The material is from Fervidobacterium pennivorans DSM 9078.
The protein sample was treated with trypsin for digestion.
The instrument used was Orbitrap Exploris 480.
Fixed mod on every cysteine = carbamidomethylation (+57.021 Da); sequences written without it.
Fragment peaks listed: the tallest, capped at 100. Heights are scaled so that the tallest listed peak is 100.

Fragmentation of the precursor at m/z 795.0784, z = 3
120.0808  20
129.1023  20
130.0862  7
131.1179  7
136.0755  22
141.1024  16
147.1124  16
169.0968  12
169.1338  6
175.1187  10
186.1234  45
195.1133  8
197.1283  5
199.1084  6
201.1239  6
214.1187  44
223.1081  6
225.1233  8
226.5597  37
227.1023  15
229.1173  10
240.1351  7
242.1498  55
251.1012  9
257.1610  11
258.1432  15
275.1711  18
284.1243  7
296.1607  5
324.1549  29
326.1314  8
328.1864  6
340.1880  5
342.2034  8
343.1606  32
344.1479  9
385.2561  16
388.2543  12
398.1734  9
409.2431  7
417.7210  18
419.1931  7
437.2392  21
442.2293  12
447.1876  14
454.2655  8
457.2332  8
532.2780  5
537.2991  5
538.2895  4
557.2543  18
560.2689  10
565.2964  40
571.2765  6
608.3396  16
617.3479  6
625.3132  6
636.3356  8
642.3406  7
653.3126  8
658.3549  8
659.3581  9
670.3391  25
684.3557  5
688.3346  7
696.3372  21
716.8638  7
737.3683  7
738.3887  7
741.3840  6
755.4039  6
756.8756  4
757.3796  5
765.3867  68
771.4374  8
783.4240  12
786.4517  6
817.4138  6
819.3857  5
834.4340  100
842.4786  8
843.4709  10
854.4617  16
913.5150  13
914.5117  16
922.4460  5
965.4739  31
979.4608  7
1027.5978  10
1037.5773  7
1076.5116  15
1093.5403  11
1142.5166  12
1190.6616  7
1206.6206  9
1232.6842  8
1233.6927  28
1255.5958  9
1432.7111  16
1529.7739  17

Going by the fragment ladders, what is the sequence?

The 3+ precursor ion, m/z 795.0784, has neutral mass 2382.213 Da.

y ladder (C-terminus first), start = water + proton (19.018):
y1 147.1124: +128.0946 = K
y2 275.1711: +128.0587 = Q
y3 388.2543: +113.0832 = L/I
y5 608.3396: +220.0853 = possibly G + Y
y7 834.4340: +226.0944 = possibly E + P
y8 965.4739: +131.0399 = M
y9 1093.5403: +128.0664 = Q
y10 1206.6206: +113.0803 = L/I
y12 1432.7111: +226.0905 = possibly E + P
y13 1529.7739: +97.0628 = P
From: last y ion; to: whole peptide (MH+); difference: 853.45 = an unassigned stretch

Reading from the N-terminal end, the b series starts at a proton (1.007):
b2 214.1187: +213.1114 = possibly G + R, or N + V
b3 343.1606: +129.0419 = E
b4 442.2293: +99.0687 = V
b5 557.2543: +115.0250 = D
b6 670.3391: +113.0848 = L/I
b7 783.4240: +113.0849 = L/I
b8 854.4617: +71.0377 = A

These steps get as far as [213.1114]EVDLLAP[226.0905]LQM[226.0944][220.0853]LQK, leaving the gaps open. I and L are not distinguished.

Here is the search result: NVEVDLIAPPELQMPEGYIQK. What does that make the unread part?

- NV: calculated 213.111, observed 213.1114
- PE: calculated 226.095, observed 226.0905
- PE: calculated 226.095, observed 226.0944
- GY: calculated 220.085, observed 220.0853
Its calculated mass is 2382.214 Da, and the precursor gives 2382.213.

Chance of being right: 99%
Peak identities:
147.1124	y1
275.1711	y2
388.2543	y3
608.3396	y5
834.4340	y7
417.7210	y7++
965.4739	y8
1093.5403	y9
1206.6206	y10
1432.7111	y12
716.8638	y12++
1529.7739	y13
765.3867	y13++
214.1187	b2
343.1606	b3
442.2293	b4
557.2543	b5
670.3391	b6
783.4240	b7
854.4617	b8
129.1023	y1-H2O
130.0862	y1-NH3
257.1610	y2-H2O
258.1432	y2-NH3
296.1607	y5-NH3++
817.4138	y7-NH3
1076.5116	y9-NH3
756.8756	y13-NH3++
326.1314	b3-NH3
653.3126	b6-NH3
186.1234	a2
642.3406	a6
141.1024	int AP-CO
169.0968	int AP
195.1133	int PP
199.1084	int PE-CO
201.1239	int VE-CO
227.1023	int PE
229.1173	int VE
242.1498	int LQ
284.1243	int PEG
324.1549	int PPE
328.1864	int VEV
340.1880	int PEL
342.2034	int DLI
437.2392	int PPEL
447.1876	int PEGY
560.2689	int PEGYI
565.2964	int PPELQ
696.3372	int PPELQM
136.0755	Y immonium
757.3796	y13-NH3++ M+1
Another precursor seems to contribute: SYFYLAALASDPIR [z=2] - y1 175.1187, b2 251.1012, y3 385.2561, b3 398.1734, y6 658.3549, y7 771.4374, y9 913.5150